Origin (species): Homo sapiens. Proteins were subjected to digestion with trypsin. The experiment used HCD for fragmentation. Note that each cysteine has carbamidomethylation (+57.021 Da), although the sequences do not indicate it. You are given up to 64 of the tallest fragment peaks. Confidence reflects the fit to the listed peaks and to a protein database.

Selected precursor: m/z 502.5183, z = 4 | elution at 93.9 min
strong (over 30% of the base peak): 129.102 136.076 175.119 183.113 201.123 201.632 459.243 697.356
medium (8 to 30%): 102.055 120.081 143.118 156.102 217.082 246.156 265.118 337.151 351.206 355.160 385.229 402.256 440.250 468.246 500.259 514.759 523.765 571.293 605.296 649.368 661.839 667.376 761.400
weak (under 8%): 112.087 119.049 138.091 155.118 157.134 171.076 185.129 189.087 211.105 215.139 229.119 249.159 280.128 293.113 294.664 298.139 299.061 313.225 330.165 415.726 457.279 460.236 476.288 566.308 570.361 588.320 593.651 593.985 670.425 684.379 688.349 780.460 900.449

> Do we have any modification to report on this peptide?
No modifications to list.

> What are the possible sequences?
EVSGIKALYESELADARR (firm)

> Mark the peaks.
175.119 (y1+), 402.256 (y3+), 201.632 (y3++), 588.320 (y5+), 294.664 (y5++), 351.206 (y6++), 415.726 (y7++), 459.243 (y8++), 523.765 (y9++), 605.296 (y10++), 661.839 (y11++), 697.356 (y12++), 761.400 (y13++), 593.651 (y16+++), 229.119 (b2+), 385.229 (y3-NH3+), 500.259 (y4-NH3+), 571.293 (y5-NH3+), 684.379 (y6-NH3+), 900.449 (y8-NH3+), 514.759 (y9-H2O++), 688.349 (y12-H2O++), 211.105 (b2-H2O+), 298.139 (b3-H2O+), 355.160 (b4-H2O+), 468.246 (b5-H2O+), 667.376 (b7-H2O+), 780.460 (b8-H2O+), 102.055 (a1+), 201.123 (a2+), 157.134 (int. AL-CO), 185.129 (int. AL), 189.087 (int. ES-CO), 217.082 (int. ES), 265.118 (int. YE-CO), 293.113 (int. YE), 313.225 (int. IKA), 330.165 (int. SEL), 476.288 (int. KALY), 112.087 (immonium R-NH3), 136.076 (immonium Y), 593.985 (y16+++ isotope)